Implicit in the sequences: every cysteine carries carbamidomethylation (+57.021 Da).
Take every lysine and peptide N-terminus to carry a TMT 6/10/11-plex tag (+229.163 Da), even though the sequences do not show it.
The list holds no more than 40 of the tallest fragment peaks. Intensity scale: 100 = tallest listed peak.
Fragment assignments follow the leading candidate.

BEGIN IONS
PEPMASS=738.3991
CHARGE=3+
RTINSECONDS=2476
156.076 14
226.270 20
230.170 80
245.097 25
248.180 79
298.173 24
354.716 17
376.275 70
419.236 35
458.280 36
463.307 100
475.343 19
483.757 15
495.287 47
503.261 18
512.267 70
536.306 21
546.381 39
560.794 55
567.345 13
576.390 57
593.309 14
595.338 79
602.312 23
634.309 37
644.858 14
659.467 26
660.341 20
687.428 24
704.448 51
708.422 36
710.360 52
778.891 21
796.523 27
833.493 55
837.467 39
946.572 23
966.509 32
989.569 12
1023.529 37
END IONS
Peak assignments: 376.28 = y1 | 463.31 = y2 | 576.39 = y3 | 704.45 = y4 | 833.49 = y5 | 946.57 = y6 | 458.28 = b2 | 595.34 = b3 | 298.17 = b3++ | 708.42 = b4 | 354.72 = b4++ | 837.47 = b5 | 419.24 = b5++ | 966.51 = b6 | 483.76 = b6++ | 1023.53 = b7 | 512.27 = b7++ | 560.79 = b8++ | 634.31 = b9++ | 687.43 = y4-NH3 | 503.26 = b7-H2O++ | 567.35 = a3 | 245.10 = internal PM(ox) | 230.17 = intact tag
Interpretation: VEHLEEGPM(ox)IEQLSK
Confidence: 99%
PTMs: oxidation on M9; Calculated monoisotopic mass: 2212.1815 Da; Error: -2.7 ppm; Bonds covered: 13 of 14; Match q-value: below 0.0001; Protein: Large ribosomal subunit protein mL42 (MRPL42, Q9Y6G3); Protein positions: 100-114; Taxon: Homo sapiens; Order not shown by the fragments: V1-E2

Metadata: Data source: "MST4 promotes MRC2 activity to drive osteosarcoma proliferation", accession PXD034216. The biological material was derived from Homo sapiens. Experimental condition: strain: SaOS-2; material: osteosarcoma cells; tmt mix: MST4 overexpression and empty vector control, three replicates each. Protein cleavage by trypsin. Acquisition details: instrument Orbitrap Fusion, fragmentation HCD.